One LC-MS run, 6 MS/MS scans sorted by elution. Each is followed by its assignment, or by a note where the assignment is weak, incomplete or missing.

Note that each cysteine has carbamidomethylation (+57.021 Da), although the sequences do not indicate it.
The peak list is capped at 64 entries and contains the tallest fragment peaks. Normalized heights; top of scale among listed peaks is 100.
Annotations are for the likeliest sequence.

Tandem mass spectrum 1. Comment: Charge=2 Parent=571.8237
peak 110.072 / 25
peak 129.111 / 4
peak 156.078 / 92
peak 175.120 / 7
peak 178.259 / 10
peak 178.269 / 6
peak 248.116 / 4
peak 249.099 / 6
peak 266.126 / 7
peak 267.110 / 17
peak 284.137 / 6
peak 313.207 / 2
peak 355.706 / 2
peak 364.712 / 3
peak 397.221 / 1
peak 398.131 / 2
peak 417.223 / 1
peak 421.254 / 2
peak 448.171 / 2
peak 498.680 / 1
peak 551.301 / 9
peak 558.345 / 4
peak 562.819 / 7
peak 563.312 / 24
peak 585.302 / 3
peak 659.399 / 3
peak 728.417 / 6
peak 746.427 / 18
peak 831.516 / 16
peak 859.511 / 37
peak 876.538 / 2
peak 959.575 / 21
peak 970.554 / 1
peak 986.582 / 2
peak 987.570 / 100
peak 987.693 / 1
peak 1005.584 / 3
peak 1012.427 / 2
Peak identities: -
Likeliest peptide: no confident match

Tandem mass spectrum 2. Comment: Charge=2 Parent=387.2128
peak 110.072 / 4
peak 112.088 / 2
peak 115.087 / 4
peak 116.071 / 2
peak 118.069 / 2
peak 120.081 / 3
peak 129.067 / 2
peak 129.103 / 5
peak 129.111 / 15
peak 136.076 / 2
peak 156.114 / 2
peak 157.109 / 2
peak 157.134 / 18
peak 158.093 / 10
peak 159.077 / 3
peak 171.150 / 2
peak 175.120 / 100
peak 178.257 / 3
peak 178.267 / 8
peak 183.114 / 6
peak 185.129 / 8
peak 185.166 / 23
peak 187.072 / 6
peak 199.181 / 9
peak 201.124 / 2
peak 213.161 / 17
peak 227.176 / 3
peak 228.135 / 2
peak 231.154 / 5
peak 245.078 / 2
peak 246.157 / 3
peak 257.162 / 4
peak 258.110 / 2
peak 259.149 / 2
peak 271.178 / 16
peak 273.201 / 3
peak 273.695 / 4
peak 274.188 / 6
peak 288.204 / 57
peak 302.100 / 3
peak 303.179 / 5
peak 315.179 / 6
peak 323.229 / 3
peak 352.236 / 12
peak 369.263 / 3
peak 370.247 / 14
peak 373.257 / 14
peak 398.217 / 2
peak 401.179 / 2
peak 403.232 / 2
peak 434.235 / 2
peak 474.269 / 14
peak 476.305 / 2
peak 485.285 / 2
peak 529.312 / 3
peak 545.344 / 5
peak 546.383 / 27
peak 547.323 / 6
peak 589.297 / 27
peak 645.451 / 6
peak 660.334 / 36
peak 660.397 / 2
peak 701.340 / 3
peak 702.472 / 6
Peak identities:
- 175.12: y1
- 288.20: y2
- 403.23: y3
- 474.27: y4
- 589.30: y5
- 660.33: y6
- 185.13: b2
- 157.11: y1-H2O
- 158.09: y1-NH3
- 271.18: y2-NH3
- 157.13: a2
- 159.08: int AD-CO
- 187.07: int AD
- 258.11: int ADA
- 302.10: int DAD
- 112.09: imm R-NH3
Likeliest peptide: IADADLR - high, 90%
Calculated mass: 772.4079 Da; Order taken from the database: none

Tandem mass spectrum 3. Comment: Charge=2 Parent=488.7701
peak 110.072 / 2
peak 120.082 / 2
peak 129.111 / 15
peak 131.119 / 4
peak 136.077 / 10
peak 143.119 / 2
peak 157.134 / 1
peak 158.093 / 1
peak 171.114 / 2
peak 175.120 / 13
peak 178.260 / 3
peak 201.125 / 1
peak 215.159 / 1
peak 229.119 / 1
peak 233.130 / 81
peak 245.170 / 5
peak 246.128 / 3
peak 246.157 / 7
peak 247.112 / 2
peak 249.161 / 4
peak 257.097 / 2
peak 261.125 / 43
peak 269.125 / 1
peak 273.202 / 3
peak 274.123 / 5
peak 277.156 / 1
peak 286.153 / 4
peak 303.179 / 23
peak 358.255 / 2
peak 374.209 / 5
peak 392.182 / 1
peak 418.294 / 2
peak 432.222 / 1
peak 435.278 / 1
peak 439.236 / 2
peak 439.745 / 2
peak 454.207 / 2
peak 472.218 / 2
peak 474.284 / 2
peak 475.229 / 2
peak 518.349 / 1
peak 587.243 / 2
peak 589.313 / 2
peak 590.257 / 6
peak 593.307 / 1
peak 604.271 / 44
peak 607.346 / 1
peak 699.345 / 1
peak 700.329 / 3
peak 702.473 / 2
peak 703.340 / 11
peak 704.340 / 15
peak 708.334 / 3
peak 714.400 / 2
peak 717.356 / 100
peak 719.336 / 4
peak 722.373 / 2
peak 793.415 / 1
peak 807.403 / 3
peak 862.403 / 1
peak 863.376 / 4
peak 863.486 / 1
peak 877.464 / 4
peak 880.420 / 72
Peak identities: -
Likeliest peptide: no confident match

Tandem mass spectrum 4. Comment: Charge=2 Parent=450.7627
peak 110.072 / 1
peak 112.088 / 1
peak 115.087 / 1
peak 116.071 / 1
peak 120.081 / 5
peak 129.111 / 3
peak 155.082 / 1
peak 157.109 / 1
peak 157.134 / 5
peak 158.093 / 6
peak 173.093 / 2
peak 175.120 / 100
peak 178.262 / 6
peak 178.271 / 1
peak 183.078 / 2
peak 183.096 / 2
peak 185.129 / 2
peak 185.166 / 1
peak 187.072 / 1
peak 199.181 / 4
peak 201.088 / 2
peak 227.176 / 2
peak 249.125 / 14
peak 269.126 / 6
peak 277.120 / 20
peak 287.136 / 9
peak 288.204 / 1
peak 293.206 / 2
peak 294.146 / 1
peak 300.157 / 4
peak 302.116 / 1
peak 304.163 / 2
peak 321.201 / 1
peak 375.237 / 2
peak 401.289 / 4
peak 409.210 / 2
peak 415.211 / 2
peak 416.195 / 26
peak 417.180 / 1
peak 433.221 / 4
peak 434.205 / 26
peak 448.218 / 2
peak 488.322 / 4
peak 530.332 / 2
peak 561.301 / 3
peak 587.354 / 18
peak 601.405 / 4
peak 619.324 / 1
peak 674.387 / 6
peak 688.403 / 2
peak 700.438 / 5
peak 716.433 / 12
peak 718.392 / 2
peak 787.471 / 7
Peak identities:
- 175.12: y1
- 288.20: y2
- 401.29: y3
- 530.33: y4
- 587.35: y5
- 700.44: y6
- 201.09: b2
- 157.11: y1-H2O
- 158.09: y1-NH3
- 183.08: b2-H2O
- 173.09: a2
- 157.13: int AI-CO
- 185.13: int AI
- 187.07: int GE
- 199.18: int LL-CO
- 227.18: int LL
- 300.16: int IGE
- 112.09: imm R-NH3
Likeliest peptide: EAIGELLR - high, 95%
Calculated mass: 899.5076 Da; Protein: Thermolabile glutaminase (glsA, O87405); Protein's organism: Rhizobium etli; Order taken from the database: E1-A2

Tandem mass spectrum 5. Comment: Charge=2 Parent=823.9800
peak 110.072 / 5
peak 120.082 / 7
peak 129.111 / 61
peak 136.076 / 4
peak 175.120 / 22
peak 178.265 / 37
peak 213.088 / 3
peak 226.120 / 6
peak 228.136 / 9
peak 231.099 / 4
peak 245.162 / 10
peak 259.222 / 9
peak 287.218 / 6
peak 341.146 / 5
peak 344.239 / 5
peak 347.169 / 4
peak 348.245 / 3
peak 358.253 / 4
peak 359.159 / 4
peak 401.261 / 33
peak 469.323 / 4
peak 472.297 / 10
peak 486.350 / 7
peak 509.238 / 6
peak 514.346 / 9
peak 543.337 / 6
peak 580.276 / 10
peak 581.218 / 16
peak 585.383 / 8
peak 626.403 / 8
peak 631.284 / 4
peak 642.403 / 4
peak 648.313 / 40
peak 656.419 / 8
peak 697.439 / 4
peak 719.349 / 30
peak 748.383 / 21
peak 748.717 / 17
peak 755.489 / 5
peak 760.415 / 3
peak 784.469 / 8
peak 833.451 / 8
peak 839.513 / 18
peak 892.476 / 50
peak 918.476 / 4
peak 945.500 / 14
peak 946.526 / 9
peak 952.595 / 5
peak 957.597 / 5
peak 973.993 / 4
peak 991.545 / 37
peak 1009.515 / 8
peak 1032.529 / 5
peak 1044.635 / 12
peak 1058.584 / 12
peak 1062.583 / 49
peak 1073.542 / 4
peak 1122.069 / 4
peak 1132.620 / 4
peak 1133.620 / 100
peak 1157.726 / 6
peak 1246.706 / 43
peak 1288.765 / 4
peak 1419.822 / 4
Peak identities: -
Likeliest peptide: unknown

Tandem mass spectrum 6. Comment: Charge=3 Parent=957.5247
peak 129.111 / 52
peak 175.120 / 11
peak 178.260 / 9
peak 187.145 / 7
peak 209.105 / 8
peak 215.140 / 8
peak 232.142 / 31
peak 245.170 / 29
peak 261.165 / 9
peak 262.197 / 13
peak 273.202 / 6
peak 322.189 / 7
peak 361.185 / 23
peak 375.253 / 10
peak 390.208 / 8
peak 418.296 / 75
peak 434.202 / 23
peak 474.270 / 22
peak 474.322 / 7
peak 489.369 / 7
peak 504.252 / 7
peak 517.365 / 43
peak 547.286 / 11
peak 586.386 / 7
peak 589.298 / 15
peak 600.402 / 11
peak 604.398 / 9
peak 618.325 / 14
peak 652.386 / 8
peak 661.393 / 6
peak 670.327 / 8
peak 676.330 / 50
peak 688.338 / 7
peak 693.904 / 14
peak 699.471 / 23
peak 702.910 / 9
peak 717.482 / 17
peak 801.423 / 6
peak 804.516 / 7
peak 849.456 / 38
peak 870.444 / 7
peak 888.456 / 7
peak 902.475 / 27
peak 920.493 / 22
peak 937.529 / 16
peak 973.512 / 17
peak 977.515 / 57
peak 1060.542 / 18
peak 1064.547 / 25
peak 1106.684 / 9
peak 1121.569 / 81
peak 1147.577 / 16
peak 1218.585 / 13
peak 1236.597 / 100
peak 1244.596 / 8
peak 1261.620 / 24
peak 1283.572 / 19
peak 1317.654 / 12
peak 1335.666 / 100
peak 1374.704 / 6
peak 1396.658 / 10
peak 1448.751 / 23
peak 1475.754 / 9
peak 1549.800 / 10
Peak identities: -
Likeliest peptide: not identified

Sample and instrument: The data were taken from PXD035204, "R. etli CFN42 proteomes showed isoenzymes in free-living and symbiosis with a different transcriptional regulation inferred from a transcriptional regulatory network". The analysed material came from Rhizobium etli CFN 42. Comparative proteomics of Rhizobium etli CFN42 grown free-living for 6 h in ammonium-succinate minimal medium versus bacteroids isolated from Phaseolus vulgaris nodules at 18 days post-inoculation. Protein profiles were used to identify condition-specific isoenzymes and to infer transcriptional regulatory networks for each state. Cells lysed in urea/CHAPS, reduced, alkylated with IAA, ethanol-precipitated, lysines chemically acetylated, trypsin-digested, SDC removed; nano-LC-MS/MS on Orbitrap, MaxQuant label-free identification. Conditions of this sample: strain: CFN42; material: bacteroids from root nodules; setting: symbiosis with Phaseolus vulgaris; time: 18 days post-inoculation. Digestion enzyme: trypsin. MS/MS on LTQ, fragmentation by HCD.